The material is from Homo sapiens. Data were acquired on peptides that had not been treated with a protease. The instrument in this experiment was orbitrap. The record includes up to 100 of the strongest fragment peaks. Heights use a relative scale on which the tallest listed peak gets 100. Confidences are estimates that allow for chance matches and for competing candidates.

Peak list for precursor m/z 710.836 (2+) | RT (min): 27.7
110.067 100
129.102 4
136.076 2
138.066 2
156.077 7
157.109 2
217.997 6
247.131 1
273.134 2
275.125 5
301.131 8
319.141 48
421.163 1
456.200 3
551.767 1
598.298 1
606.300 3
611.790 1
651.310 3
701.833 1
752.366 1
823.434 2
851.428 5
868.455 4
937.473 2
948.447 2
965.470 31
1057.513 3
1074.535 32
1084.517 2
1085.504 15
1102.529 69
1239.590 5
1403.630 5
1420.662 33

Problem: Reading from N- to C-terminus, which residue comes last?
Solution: Tyrosine, Y.

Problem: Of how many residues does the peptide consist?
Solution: It has 11 residues.

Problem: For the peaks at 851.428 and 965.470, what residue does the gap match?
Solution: The observed gap, 114.042, agrees with the residue mass of asparagine (N), 114.043.

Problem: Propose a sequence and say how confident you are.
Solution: RTYTETVNHHY [0.99]

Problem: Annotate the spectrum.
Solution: 136.08 imm(Y) | 247.13 int. HH-CO | 275.13 int. HH | 301.13 y(2)-H2O+ | 319.14 y(2)+ | 456.20 y(3)+ | 551.77 b(9)++ | 611.79 b(10)-NH3++ | 651.31 b(5)+ | 701.83 precursor-H2O++ | 823.43 a(7)+ | 851.43 b(7)+ | 937.47 a(8)+ | 948.45 b(8)-NH3+ | 965.47 b(8)+ | 1074.54 a(9)+ | 1084.52 b(9)-H2O+ | 1085.50 b(9)-NH3+ | 1102.53 b(9)+ | 1239.59 b(10)+ | 1420.66 precursor+